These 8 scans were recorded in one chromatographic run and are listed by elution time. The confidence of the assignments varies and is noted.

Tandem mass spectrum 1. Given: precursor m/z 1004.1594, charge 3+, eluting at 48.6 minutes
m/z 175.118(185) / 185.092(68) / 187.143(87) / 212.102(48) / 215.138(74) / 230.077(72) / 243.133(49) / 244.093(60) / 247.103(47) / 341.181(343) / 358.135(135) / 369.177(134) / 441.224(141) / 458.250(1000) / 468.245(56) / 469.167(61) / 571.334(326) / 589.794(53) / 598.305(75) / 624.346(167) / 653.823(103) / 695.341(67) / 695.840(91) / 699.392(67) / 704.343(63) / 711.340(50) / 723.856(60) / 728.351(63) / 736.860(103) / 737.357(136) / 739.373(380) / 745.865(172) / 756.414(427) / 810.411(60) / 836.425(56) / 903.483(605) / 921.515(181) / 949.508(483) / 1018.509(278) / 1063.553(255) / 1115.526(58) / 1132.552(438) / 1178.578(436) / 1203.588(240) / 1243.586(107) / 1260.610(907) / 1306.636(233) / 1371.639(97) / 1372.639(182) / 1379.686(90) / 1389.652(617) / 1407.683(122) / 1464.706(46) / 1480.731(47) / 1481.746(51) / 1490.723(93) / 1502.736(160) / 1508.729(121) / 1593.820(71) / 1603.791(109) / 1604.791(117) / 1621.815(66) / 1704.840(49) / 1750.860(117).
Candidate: TD[-18.0106]GLVRDPINDQTTLEGANDFGQLPWR, 55% or T[-18.0106]DGLVRDPINDQTTLEGANDFGQLPWR, 30%
Peaks accounted for (first sequence):
m/z 175.118(185) [y1] / 185.092(68) [?] / 187.143(87) [int. TL-CO] / 212.102(48) [?] / 215.138(74) [int. TL] / 230.077(72) [int. ND] / 243.133(49) [int. LE] / 244.093(60) [int. DQ] / 247.103(47) [?] / 341.181(343) [a4] / 358.135(135) [int. NDQ] / 369.177(134) [b4] / 441.224(141) [y3-NH3] / 458.250(1000) [y3] / 468.245(56) [b5] / 469.167(61) [?] / 571.334(326) [y4] / 589.794(53) [b11^2+] / 598.305(75) [?] / 624.346(167) [b6] / 653.823(103) [b12^2+] / 695.341(67) [?] / 695.840(91) [?] / 699.392(67) [y5] / 704.343(63) [b13^2+] / 711.340(50) [?] / 723.856(60) [?] / 728.351(63) [?] / 736.860(103) [?] / 737.357(136) [?] / 739.373(380) [b7] / 745.865(172) [b14-H2O^2+] / 756.414(427) [y6] / 810.411(60) [?] / 836.425(56) [b8] / 903.483(605) [y7] / 921.515(181) [a9] / 949.508(483) [b9] / 1018.509(278) [y8] / 1063.553(255) [b10] / 1115.526(58) [y9-NH3] / 1132.552(438) [y9] / 1178.578(436) [b11] / 1203.588(240) [y10] / 1243.586(107) [y11-NH3] / 1260.610(907) [y11] / 1306.636(233) [b12] / 1371.639(97) [y12-H2O] / 1372.639(182) [?] / 1379.686(90) [a13] / 1389.652(617) [y12] / 1407.683(122) [b13] / 1464.706(46) [?] / 1480.731(47) [a14] / 1481.746(51) [a14 iso1] / 1490.723(93) [b14-H2O] / 1502.736(160) [y13] / 1508.729(121) [b14] / 1593.820(71) [a15] / 1603.791(109) [y14] / 1604.791(117) [b15-NH3] / 1621.815(66) [b15] / 1704.840(49) [y15] / 1750.860(117) [b16].

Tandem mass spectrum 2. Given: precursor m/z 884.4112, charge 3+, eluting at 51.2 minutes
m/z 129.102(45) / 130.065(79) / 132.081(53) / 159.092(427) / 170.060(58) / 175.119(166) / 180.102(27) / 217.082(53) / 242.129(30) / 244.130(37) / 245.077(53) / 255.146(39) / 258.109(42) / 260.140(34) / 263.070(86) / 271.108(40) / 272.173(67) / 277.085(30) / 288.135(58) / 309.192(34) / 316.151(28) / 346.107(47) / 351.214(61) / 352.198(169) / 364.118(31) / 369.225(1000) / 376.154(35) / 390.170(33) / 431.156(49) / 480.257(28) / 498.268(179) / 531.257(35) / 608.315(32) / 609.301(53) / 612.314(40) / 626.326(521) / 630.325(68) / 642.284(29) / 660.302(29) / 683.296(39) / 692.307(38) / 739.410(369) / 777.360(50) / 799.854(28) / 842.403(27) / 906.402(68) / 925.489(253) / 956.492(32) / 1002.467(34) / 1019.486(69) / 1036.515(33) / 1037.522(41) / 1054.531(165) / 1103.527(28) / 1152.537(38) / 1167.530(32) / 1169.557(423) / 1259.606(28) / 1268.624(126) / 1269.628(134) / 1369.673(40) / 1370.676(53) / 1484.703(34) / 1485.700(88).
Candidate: WSDKVM[+31.9898]ELM[+15.9949]NTVDEWIQEPPR, 55% or W[+31.9898]SDKVMELM[+15.9949]NTVDEWIQEPPR, 10% or W[+31.9898]SDKVM[+15.9949]ELMNTVDEWIQEPPR, 10%
Peaks accounted for (first sequence):
m/z 129.102(45) [?] / 130.065(79) [?] / 132.081(53) [?] / 159.092(427) [imm(W)] / 170.060(58) [?] / 175.119(166) [y1] / 180.102(27) [?] / 217.082(53) [int. DE-CO] / 242.129(30) [?] / 244.130(37) [int. DK] / 245.077(53) [int. DE] / 255.146(39) [y2-NH3] / 258.109(42) [int. QE] / 260.140(34) [?] / 263.070(86) [?] / 271.108(40) [?] / 272.173(67) [y2] / 277.085(30) [?] / 288.135(58) [?] / 309.192(34) [?] / 316.151(28) [int. TVD] / 346.107(47) [?] / 351.214(61) [y3-H2O] / 352.198(169) [y3-NH3] / 364.118(31) [?] / 369.225(1000) [y3] / 376.154(35) [?] / 390.170(33) [b6^2+] / 431.156(49) [int. DEW] / 480.257(28) [y4-H2O] / 498.268(179) [y4] / 531.257(35) [?] / 608.315(32) [y5-H2O] / 609.301(53) [y5-NH3] / 612.314(40) [?] / 626.326(521) [y5] / 630.325(68) [?] / 642.284(29) [?] / 660.302(29) [?] / 683.296(39) [b11-H2O^2+] / 692.307(38) [b11^2+] / 739.410(369) [y6] / 777.360(50) [?] / 799.854(28) [?] / 842.403(27) [?] / 906.402(68) [?] / 925.489(253) [y7] / 956.492(32) [?] / 1002.467(34) [?] / 1019.486(69) [?] / 1036.515(33) [y8-H2O] / 1037.522(41) [y8-H2O iso1] / 1054.531(165) [y8] / 1103.527(28) [?] / 1152.537(38) [y9-NH3] / 1167.530(32) [?] / 1169.557(423) [y9] / 1259.606(28) [?] / 1268.624(126) [y10] / 1269.628(134) [y10 iso1] / 1369.673(40) [y11] / 1370.676(53) [y11 iso1] / 1484.703(34) [?] / 1485.700(88) [?].

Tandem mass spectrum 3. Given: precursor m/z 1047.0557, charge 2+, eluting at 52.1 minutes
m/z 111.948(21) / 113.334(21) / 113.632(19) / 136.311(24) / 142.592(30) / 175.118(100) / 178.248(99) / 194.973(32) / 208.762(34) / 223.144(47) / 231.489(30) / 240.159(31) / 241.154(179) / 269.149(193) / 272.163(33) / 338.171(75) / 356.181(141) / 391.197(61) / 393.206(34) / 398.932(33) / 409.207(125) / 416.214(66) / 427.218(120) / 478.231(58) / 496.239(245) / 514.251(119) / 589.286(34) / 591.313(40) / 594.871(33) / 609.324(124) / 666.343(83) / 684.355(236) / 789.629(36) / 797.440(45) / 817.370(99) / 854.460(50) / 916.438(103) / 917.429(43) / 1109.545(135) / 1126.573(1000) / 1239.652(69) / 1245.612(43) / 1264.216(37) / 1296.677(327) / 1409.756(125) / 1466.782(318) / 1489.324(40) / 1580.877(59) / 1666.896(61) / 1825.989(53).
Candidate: [+26.0157]-EISASLGLGIPIVNNYNHR, 90%
Peaks accounted for:
m/z 111.948(21) [?] / 113.334(21) [?] / 113.632(19) [?] / 136.311(24) [?] / 142.592(30) [?] / 175.118(100) [y1] / 178.248(99) [?] / 194.973(32) [?] / 208.762(34) [?] / 223.144(47) [?] / 231.489(30) [?] / 240.159(31) [?] / 241.154(179) [a2] / 269.149(193) [b2] / 272.163(33) [?] / 338.171(75) [b3-H2O] / 356.181(141) [b3] / 391.197(61) [?] / 393.206(34) [?] / 398.932(33) [?] / 409.207(125) [b4-H2O] / 416.214(66) [?] / 427.218(120) [b4] / 478.231(58) [?] / 496.239(245) [b5-H2O] / 514.251(119) [b5] / 589.286(34) [y4] / 591.313(40) [?] / 594.871(33) [?] / 609.324(124) [b6-H2O] / 666.343(83) [b7-H2O] / 684.355(236) [b7] / 789.629(36) [?] / 797.440(45) [b8] / 817.370(99) [y6] / 854.460(50) [b9] / 916.438(103) [y7] / 917.429(43) [?] / 1109.545(135) [y9-NH3] / 1126.573(1000) [y9] / 1239.652(69) [y10] / 1245.612(43) [?] / 1264.216(37) [?] / 1296.677(327) [y11] / 1409.756(125) [y12] / 1466.782(318) [y13] / 1489.324(40) [?] / 1580.877(59) [?] / 1666.896(61) [y15] / 1825.989(53) [?].

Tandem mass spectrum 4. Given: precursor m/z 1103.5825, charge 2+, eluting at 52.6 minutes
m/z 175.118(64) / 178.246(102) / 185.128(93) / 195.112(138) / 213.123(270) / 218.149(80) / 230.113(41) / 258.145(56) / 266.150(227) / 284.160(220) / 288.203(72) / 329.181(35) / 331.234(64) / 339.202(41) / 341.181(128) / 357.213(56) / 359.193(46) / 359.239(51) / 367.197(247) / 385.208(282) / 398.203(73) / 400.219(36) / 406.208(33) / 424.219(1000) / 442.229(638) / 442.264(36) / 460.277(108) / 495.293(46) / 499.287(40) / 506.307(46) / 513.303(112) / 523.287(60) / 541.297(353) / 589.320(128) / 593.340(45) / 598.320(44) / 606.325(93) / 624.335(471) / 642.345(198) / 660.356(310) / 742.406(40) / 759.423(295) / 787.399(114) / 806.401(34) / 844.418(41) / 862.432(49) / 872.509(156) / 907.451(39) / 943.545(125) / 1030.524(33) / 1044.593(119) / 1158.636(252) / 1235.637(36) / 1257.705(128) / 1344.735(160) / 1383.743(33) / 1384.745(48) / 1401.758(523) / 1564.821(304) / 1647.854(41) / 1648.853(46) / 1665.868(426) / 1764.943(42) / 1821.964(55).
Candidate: [+26.0157]-VSATGVTYGSVNTAIVAEELAK, 90%
Peaks accounted for:
m/z 175.118(64) [?] / 178.246(102) [?] / 185.128(93) [a2] / 195.112(138) [b2-H2O] / 213.123(270) [b2] / 218.149(80) [y2] / 230.113(41) [int. ATG] / 258.145(56) [int. TGV] / 266.150(227) [b3-H2O] / 284.160(220) [b3] / 288.203(72) [?] / 329.181(35) [int. ATGV] / 331.234(64) [y3] / 339.202(41) [?] / 341.181(128) [?] / 357.213(56) [a4] / 359.193(46) [int. TGVT] / 359.239(51) [?] / 367.197(247) [b4-H2O] / 385.208(282) [b4] / 398.203(73) [?] / 400.219(36) [int. NTAI] / 406.208(33) [?] / 424.219(1000) [b5-H2O] / 442.229(638) [b5] / 442.264(36) [y4-H2O] / 460.277(108) [y4] / 495.293(46) [?] / 499.287(40) [?] / 506.307(46) [?] / 513.303(112) [a6] / 523.287(60) [b6-H2O] / 541.297(353) [b6] / 589.320(128) [y5] / 593.340(45) [?] / 598.320(44) [?] / 606.325(93) [?] / 624.335(471) [b7-H2O] / 642.345(198) [b7] / 660.356(310) [y6] / 742.406(40) [?] / 759.423(295) [y7] / 787.399(114) [b8-H2O] / 806.401(34) [?] / 844.418(41) [b9-H2O] / 862.432(49) [b9] / 872.509(156) [y8] / 907.451(39) [?] / 943.545(125) [y9] / 1030.524(33) [b11-H2O] / 1044.593(119) [y10] / 1158.636(252) [y11] / 1235.637(36) [?] / 1257.705(128) [y12] / 1344.735(160) [y13] / 1383.743(33) [y14-H2O] / 1384.745(48) [y14-H2O iso1] / 1401.758(523) [y14] / 1564.821(304) [y15] / 1647.854(41) [y16-H2O] / 1648.853(46) [y16-NH3] / 1665.868(426) [y16] / 1764.943(42) [y17] / 1821.964(55) [y18].

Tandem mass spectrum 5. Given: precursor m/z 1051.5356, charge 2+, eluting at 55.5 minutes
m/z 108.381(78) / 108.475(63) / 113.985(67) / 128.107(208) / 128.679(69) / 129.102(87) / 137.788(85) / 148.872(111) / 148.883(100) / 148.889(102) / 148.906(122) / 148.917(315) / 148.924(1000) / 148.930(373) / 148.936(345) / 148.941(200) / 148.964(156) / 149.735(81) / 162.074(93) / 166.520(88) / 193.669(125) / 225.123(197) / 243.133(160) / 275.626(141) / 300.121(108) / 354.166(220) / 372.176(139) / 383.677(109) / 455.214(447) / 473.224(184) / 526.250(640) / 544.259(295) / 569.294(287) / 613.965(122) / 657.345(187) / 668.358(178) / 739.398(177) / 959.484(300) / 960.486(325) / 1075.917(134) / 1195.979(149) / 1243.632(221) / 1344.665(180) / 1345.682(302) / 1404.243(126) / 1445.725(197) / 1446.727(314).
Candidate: [+42.0106]-ISETALTTGNIGYAVSSFTK, 90%
Peaks accounted for:
m/z 108.381(78) [?] / 108.475(63) [?] / 113.985(67) [?] / 128.107(208) [a1] / 128.679(69) [?] / 129.102(87) [y1-H2O] / 137.788(85) [?] / 148.872(111) [?] / 148.883(100) [?] / 148.889(102) [?] / 148.906(122) [?] / 148.917(315) [?] / 148.924(1000) [?] / 148.930(373) [?] / 148.936(345) [?] / 148.941(200) [?] / 148.964(156) [?] / 149.735(81) [?] / 162.074(93) [?] / 166.520(88) [?] / 193.669(125) [?] / 225.123(197) [b2-H2O] / 243.133(160) [b2] / 275.626(141) [?] / 300.121(108) [?] / 354.166(220) [b3-H2O] / 372.176(139) [b3] / 383.677(109) [?] / 455.214(447) [b4-H2O] / 473.224(184) [b4] / 526.250(640) [b5-H2O] / 544.259(295) [b5] / 569.294(287) [y5] / 613.965(122) [?] / 657.345(187) [b6] / 668.358(178) [y6] / 739.398(177) [y7] / 959.484(300) [y9] / 960.486(325) [y9 iso1] / 1075.917(134) [?] / 1195.979(149) [?] / 1243.632(221) [y12] / 1344.665(180) [?] / 1345.682(302) [?] / 1404.243(126) [?] / 1445.725(197) [y14] / 1446.727(314) [y14 iso1].

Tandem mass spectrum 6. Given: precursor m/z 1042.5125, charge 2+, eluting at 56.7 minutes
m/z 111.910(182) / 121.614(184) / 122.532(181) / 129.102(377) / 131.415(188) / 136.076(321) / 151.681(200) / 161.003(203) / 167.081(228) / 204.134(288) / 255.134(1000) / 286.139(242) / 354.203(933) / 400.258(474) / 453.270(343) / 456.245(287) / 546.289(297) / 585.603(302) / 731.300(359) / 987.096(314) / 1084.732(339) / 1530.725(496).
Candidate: [+26.0157]-VEVVTPEENMGDVIGDLNK, 40%
Peaks accounted for:
m/z 111.910(182) [?] / 121.614(184) [?] / 122.532(181) [?] / 129.102(377) [y1-H2O] / 131.415(188) [?] / 136.076(321) [?] / 151.681(200) [?] / 161.003(203) [?] / 167.081(228) [?] / 204.134(288) [?] / 255.134(1000) [b2] / 286.139(242) [int. IGD] / 354.203(933) [b3] / 400.258(474) [?] / 453.270(343) [b4] / 456.245(287) [?] / 546.289(297) [y5] / 585.603(302) [?] / 731.300(359) [?] / 987.096(314) [?] / 1084.732(339) [?] / 1530.725(496) [y14].

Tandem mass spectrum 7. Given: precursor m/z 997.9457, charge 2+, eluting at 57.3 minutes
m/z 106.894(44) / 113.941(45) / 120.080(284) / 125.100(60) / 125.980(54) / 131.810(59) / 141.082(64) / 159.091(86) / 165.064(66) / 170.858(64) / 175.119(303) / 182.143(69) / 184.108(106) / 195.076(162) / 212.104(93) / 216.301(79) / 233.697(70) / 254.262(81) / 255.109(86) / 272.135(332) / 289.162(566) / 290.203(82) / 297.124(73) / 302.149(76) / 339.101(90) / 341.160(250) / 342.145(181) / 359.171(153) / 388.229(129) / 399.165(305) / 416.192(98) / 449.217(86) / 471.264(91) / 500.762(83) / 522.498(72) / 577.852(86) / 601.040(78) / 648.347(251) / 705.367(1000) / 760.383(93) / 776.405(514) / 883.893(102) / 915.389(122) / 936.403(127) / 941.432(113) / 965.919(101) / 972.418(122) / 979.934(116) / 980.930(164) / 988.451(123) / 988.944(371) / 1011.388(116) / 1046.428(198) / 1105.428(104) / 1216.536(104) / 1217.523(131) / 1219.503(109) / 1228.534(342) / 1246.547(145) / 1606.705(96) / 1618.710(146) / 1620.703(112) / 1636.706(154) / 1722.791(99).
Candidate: NPFGFWSIMDAGPYVNR, carrying an aluminium ion in place of three protons (+23.958 Da) at an undetermined site, 90%
Peaks accounted for:
m/z 106.894(44) [?] / 113.941(45) [?] / 120.080(284) [imm(F)] / 125.100(60) [?] / 125.980(54) [?] / 131.810(59) [?] / 141.082(64) [?] / 159.091(86) [imm(W)] / 165.064(66) [?] / 170.858(64) [?] / 175.119(303) [y1] / 182.143(69) [?] / 184.108(106) [a2] / 195.076(162) [b2-NH3] / 212.104(93) [b2] / 216.301(79) [?] / 233.697(70) [?] / 254.262(81) [?] / 255.109(86) [?] / 272.135(332) [y2-NH3] / 289.162(566) [y2] / 290.203(82) [?] / 297.124(73) [?] / 302.149(76) [int. PFG] / 339.101(90) [?] / 341.160(250) [b3-H2O] / 342.145(181) [b3-NH3] / 359.171(153) [b3] / 388.229(129) [y3] / 399.165(305) [b4-NH3] / 416.192(98) [b4] / 449.217(86) [int. PFGF] / 471.264(91) [?] / 500.762(83) [?] / 522.498(72) [?] / 577.852(86) [?] / 601.040(78) [?] / 648.347(251) [y5] / 705.367(1000) [y6] / 760.383(93) [?] / 776.405(514) [y7] / 883.893(102) [?] / 915.389(122) [y8] / 936.403(127) [?] / 941.432(113) [?] / 965.919(101) [?] / 972.418(122) [?] / 979.934(116) [?] / 980.930(164) [?] / 988.451(123) [?] / 988.944(371) [p-H2O^2+] / 1011.388(116) [?] / 1046.428(198) [y9] / 1105.428(104) [?] / 1216.536(104) [?] / 1217.523(131) [?] / 1219.503(109) [?] / 1228.534(342) [y11-H2O] / 1246.547(145) [y11] / 1606.705(96) [?] / 1618.710(146) [y14-H2O] / 1620.703(112) [?] / 1636.706(154) [y14] / 1722.791(99) [?].

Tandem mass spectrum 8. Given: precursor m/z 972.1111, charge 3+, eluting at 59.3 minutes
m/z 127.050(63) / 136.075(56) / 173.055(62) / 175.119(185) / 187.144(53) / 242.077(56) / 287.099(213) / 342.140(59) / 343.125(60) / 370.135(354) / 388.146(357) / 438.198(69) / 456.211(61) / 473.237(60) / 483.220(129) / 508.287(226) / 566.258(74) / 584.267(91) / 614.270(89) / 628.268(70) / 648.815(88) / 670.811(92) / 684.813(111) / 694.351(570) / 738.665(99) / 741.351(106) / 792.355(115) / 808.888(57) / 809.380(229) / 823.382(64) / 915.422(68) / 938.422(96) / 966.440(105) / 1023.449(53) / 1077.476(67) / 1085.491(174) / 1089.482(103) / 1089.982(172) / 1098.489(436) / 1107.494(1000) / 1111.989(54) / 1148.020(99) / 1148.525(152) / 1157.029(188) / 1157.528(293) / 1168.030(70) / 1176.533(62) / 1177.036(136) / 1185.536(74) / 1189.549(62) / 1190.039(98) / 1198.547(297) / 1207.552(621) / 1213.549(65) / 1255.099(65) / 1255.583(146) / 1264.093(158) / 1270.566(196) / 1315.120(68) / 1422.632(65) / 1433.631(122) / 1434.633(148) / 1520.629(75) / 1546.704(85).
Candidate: NGNTITVPAGQYILYGEFEDGEYGIR with a calcium ion in place of two protons (+37.947 Da) (unlocalised), 40%
Peaks accounted for:
m/z 127.050(63) [?] / 136.075(56) [imm(Y)] / 173.055(62) [?] / 175.119(185) [y1] / 187.144(53) [?] / 242.077(56) [?] / 287.099(213) [?] / 342.140(59) [?] / 343.125(60) [?] / 370.135(354) [b4-NH3] / 388.146(357) [?] / 438.198(69) [?] / 456.211(61) [?] / 473.237(60) [?] / 483.220(129) [b5-NH3] / 508.287(226) [y4] / 566.258(74) [?] / 584.267(91) [b6-NH3] / 614.270(89) [?] / 628.268(70) [?] / 648.815(88) [?] / 670.811(92) [?] / 684.813(111) [?] / 694.351(570) [y6] / 738.665(99) [?] / 741.351(106) [?] / 792.355(115) [y7-NH3] / 808.888(57) [?] / 809.380(229) [y7] / 823.382(64) [?] / 915.422(68) [?] / 938.422(96) [y8] / 966.440(105) [p-NH3^3+] / 1023.449(53) [?] / 1077.476(67) [?] / 1085.491(174) [y9] / 1089.482(103) [?] / 1089.982(172) [?] / 1098.489(436) [?] / 1107.494(1000) [?] / 1111.989(54) [?] / 1148.020(99) [?] / 1148.525(152) [y20-H2O^2+] / 1157.029(188) [?] / 1157.528(293) [y20^2+] / 1168.030(70) [?] / 1176.533(62) [?] / 1177.036(136) [?] / 1185.536(74) [?] / 1189.549(62) [?] / 1190.039(98) [?] / 1198.547(297) [?] / 1207.552(621) [?] / 1213.549(65) [?] / 1255.099(65) [?] / 1255.583(146) [y22-H2O^2+] / 1264.093(158) [?] / 1270.566(196) [?] / 1315.120(68) [y23^2+] / 1422.632(65) [?] / 1433.631(122) [?] / 1434.633(148) [?] / 1520.629(75) [?] / 1546.704(85) [?].

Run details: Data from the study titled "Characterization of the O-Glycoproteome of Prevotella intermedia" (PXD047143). Sample: Prevotella intermedia ATCC 25611 = DSM 20706. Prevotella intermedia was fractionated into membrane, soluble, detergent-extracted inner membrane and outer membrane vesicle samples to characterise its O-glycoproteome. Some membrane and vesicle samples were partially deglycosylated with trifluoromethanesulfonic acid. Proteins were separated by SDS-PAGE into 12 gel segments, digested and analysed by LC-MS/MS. The peptides result from digestion with trypsin. Acquired on Orbitrap Fusion Lumos.